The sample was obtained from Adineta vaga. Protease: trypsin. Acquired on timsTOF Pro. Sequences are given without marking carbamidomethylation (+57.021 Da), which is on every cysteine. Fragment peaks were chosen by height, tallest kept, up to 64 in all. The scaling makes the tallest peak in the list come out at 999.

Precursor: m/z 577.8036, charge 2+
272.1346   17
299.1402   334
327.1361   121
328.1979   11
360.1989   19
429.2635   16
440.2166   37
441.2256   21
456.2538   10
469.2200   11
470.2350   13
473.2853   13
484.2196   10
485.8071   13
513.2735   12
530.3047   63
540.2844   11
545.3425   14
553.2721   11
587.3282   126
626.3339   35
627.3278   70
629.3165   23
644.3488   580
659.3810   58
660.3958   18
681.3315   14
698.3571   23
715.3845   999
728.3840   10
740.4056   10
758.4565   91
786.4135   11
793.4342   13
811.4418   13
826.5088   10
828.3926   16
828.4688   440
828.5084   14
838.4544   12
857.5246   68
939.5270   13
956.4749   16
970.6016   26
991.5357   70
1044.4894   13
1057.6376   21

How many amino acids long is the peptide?
11 amino acid residues.

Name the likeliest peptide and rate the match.
YYIAGGGIANR (99%)

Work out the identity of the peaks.
360.1989: y(3)
473.2853: y(4)
530.3047: y(5)
587.3282: y(6)
644.3488: y(7)
715.3845: y(8)
828.4688: y(9)
991.5357: y(10)
327.1361: b(2)
440.2166: b(3)
272.1346: y(2)-NH3
456.2538: y(4)-NH3
513.2735: y(5)-NH3
627.3278: y(7)-NH3
698.3571: y(8)-NH3
811.4418: y(9)-NH3
299.1402: a(2)

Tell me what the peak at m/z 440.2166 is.
m/z 440.2166 is assigned as b(3), that is, the first 3 residues (YYI), charge 1+.